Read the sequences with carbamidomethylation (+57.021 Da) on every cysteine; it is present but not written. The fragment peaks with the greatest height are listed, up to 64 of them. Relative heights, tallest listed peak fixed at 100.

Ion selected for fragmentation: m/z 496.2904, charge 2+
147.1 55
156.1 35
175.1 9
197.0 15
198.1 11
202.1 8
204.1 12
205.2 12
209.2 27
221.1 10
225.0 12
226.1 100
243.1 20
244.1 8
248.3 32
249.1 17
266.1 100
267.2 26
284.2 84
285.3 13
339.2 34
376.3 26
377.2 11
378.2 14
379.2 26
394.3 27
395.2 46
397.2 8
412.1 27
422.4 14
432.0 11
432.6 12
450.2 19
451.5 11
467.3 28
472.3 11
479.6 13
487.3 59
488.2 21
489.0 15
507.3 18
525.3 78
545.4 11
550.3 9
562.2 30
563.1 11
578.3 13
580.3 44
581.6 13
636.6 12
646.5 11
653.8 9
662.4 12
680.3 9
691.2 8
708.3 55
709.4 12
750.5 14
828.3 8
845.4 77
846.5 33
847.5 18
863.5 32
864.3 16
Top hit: [-17.0265]-QLNKLQHK, probability 0.99
PTMs: cyclisation to pyroglutamate on the N-terminus
Monoisotopic mass: 990.5611 Da
Mass error: +5.2 ppm
Intensity explained: 48%
Backbone bonds with an ion: 6 of 7
From protein: Ribosome-associated factor Y (yfiA, P0AD51)
Organism: Escherichia coli
Precursor neutral mass: 990.566 Da
What each peak is:
147.1 y1
284.2 y2
412.1 y3
525.3 y4
225.0 b2
339.2 b3
467.3 b4
580.3 b5
708.3 b6
845.4 b7
266.1 y2-H2O
395.2 y3-NH3
450.2 b4-NH3
487.3 precursor-H2O++
709.4 b6 isotope
846.5 b7 isotope

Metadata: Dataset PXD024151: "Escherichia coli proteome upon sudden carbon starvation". This one is from Escherichia coli. Recorded for this sample: material: cells. Proteins were digested with trypsin. Data were collected with CID fragmentation on LTQ Orbitrap Elite. Fragment masses are of low resolution, good to about 0.5 m/z.